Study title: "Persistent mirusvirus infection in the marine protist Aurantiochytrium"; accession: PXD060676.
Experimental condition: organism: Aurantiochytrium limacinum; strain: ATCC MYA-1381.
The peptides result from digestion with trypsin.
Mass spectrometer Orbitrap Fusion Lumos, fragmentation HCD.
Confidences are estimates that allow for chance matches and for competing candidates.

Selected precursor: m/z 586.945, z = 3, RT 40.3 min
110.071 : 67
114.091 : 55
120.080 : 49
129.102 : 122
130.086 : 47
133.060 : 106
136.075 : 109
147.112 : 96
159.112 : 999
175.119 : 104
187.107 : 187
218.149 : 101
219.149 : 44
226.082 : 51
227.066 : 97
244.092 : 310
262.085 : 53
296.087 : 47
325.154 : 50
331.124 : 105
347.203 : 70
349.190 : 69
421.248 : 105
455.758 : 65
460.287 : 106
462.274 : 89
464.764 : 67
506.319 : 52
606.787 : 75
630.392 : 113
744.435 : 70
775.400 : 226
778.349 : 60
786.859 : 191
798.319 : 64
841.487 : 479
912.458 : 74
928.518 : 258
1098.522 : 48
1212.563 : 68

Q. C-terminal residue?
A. K, lysine.

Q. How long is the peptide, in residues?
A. Its length is 17 residues.

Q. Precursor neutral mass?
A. That works out to 1757.813 Da: (m/z − 1.00728) × 3.

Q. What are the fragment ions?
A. 147.112 = y(1) +K, 218.149 = y(2) +A, 349.190 = y(3) +M, 462.274 = y(4) +I, 775.400 = y(7) +PTD, 912.458 = y(8) +H, 1098.522 = y(10) +GE, 1212.563 = y(11) +N, 606.787 = y(11)++, 786.859 = y(15)++, 187.107 = b(2) +SV, 129.102 = y(1)-H2O, 130.086 = y(1)-NH3, 778.349 = y(15)-NH3++, 159.112 = a(2), 262.085 = internal-GCT, 110.071 = Imm-H

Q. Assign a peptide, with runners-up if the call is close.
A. SVGCTVNGEHPTDIMAK 0.99